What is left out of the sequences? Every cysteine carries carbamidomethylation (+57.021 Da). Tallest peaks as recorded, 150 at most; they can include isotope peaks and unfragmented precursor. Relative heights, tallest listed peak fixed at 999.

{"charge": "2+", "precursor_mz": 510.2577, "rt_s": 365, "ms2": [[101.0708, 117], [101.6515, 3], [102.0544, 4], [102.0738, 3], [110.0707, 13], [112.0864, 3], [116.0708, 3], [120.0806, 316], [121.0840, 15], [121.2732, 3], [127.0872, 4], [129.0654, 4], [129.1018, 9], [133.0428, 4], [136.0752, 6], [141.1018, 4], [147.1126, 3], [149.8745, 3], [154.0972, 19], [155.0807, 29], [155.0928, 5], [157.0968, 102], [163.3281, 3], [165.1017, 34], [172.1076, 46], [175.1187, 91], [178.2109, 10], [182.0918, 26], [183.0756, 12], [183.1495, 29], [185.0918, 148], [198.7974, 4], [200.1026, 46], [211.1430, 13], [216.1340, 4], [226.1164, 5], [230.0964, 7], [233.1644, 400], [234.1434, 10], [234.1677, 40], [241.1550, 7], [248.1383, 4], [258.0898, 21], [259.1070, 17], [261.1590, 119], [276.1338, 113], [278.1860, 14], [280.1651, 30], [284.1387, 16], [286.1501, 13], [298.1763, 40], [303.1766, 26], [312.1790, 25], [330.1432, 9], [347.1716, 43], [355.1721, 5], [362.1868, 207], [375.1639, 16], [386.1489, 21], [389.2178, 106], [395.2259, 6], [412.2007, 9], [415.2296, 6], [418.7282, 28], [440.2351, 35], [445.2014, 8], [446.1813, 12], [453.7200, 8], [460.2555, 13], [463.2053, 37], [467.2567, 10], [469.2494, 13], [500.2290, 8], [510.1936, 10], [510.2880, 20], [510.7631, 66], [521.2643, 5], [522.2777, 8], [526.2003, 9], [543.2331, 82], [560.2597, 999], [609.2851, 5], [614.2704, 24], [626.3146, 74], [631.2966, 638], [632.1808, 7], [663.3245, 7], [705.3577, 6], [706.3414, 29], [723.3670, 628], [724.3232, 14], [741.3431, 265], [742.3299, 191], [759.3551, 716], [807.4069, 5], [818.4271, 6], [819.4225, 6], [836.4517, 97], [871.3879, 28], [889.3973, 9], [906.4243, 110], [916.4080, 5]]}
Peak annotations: y(4) = 560.2597, y(6) = 759.3551, y(5) = 631.2966, a(2) = 233.1644, immonium F = 120.0806, y(6)-NH3 = 742.3299, b(2) = 261.1590, immonium Q = 101.0708, internal-FQ = 276.1338, y(7) = 906.4243, b(3) = 389.2178, y(1) = 175.1187, y(4)-NH3 = 543.2331, internal-QA-CO = 172.1076, internal-QA = 200.1026, internal-FQA = 347.1716, a(2) isotope = 234.1677, y(3) = 463.2053, y(2) = 303.1766, y(5)-NH3 = 614.2704, internal-PC = 258.0898, internal-PCQ = 386.1489, immonium F isotope = 121.0840, y(2)-NH3 = 286.1501, b(4) = 460.2555, y(3)-NH3 = 446.1813, y(7)-NH3 = 889.3973, y(7)-NH3++ = 445.2014, y(7)++ = 453.7200, internal-PC-CO = 230.0964, internal-FQ-CO = 248.1383, immonium C(cam) = 133.0428, immonium R-NH3 = 112.0864, immonium Q isotope = 102.0738
Candidate: LFQAPCQR
Assignment confidence: 0.99
Modified residues: only the fixed ones | Theoretical neutral mass: 1018.5018 Da | Precursor neutral mass: 1018.501 Da | Residues whose order the peaks leave open: none

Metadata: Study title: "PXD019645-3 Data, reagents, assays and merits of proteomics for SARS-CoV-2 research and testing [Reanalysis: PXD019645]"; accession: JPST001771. Conditions of this sample: material: cells. Digest: trypsin. Acquisition instrument: Orbitrap Fusion Lumos.